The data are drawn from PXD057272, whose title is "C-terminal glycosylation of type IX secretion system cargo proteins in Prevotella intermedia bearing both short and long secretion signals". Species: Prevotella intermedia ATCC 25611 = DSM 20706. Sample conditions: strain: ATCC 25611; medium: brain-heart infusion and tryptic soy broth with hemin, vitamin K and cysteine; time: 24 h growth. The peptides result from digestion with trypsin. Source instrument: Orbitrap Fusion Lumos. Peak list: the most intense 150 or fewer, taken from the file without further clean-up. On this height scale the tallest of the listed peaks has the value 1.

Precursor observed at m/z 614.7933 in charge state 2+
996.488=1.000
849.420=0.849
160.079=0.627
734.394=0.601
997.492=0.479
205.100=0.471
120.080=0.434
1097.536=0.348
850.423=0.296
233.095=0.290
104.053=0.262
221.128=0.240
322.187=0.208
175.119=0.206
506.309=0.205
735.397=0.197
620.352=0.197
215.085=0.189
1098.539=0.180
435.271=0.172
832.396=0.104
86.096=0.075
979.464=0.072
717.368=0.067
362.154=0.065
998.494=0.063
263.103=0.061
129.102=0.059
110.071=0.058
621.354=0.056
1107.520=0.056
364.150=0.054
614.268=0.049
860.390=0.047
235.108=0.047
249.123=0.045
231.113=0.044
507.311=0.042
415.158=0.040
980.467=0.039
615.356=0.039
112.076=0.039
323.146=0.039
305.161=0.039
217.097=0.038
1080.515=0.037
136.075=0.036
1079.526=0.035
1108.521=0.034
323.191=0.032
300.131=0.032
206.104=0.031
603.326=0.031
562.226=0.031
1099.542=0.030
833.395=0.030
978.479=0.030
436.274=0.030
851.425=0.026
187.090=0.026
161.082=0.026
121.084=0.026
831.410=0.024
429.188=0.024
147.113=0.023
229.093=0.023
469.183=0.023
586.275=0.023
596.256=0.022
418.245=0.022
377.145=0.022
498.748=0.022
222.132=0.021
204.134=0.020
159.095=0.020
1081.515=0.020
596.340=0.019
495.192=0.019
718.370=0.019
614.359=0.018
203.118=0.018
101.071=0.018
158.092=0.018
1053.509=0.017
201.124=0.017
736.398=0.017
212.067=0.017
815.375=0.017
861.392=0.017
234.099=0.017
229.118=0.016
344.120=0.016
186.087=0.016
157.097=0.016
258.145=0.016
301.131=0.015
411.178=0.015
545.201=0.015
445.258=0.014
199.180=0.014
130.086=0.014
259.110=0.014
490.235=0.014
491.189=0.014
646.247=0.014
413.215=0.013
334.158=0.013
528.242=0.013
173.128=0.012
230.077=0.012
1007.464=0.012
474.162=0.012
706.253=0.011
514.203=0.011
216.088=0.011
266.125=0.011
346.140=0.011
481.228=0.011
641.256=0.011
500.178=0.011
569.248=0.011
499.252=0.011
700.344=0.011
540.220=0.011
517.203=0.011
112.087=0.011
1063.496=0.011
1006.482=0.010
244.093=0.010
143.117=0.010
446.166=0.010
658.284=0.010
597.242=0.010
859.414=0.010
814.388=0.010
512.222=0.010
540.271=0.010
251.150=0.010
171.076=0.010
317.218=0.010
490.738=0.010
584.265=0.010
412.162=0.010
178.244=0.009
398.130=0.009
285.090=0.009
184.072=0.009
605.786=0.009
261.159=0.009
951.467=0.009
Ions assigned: 175.119 y1 +R, 322.187 y2 +F, 435.271 y3 +L, 506.309 y4 +A, 620.352 y5 +N, 734.394 y6 +N, 849.420 y7 +D, 996.488 y8 +F, 498.748 y8^2, 1097.536 y9 +T, 233.095 b2 +MT, 495.192 b4 +FD, 158.092 y1-17, 305.161 y2-17, 418.245 y3-17, 603.326 y5-17, 717.368 y6-17, 831.410 y7-18, 832.396 y7-17, 978.479 y8-18, 979.464 y8-17, 490.235 y8-17^2, 1079.526 y9-18, 1080.515 y9-17, 540.271 y9-18^2, 215.085 b2-18, 362.154 b3-18, 706.253 b6-17, 205.100 a2, 605.786 precursor-18^2, 186.087 int. NA, 221.128 int. TF-28, 229.093 int. NN, 230.077 int. DN, 231.113 int. TF-18, 235.108 int. FD-28, 249.123 int. TF, 261.159 int. LF, 263.103 int. FD, 300.131 int. NNA, 344.120 int. DNN, 346.140 int. TFD-18, 364.150 int. TFD, 377.145 int. FDN, 413.215 int. NNAL, 415.158 int. DNNA, 491.189 int. FDNN, 86.096 imm. L/I, 104.053 imm. M, 112.087 imm. R-17, 120.080 imm. F, 121.084 imm. F M+1, 206.104 a2 M+1, 216.088 b2-18 M+1, 222.132 int. TF-28 M+1, 234.099 b2 M+1, 301.131 int. NNA M+1, 323.191 y2 M+1, 436.274 y3 M+1, 490.738 y8-17^2 M+1, 499.252 y8^2 M+1, 507.311 y4 M+1, 621.354 y5 M+1, 718.370 y6-17 M+1, 735.397 y6 M+1, 736.398 y6 M+2, 833.395 y7-17 M+1, 850.423 y7 M+1, 851.425 y7 M+2, 980.467 y8-17 M+1, 997.492 y8 M+1, 998.494 y8 M+2, 1081.515 y9-17 M+1, 1098.539 y9 M+1, 1099.542 y9 M+2
Leading candidate: MTFDNNALFR
Est. probability: 0.99
Calculated mass: 1227.5706 Da
Precursor error: +1.1 ppm
Explained intensity: 81%
Protein: Succinate--CoA ligase [ADP-forming] subunit beta (sucC, A0A1P8JJ18)
Taxon: Prevotella intermedia
Order not shown by the fragments: none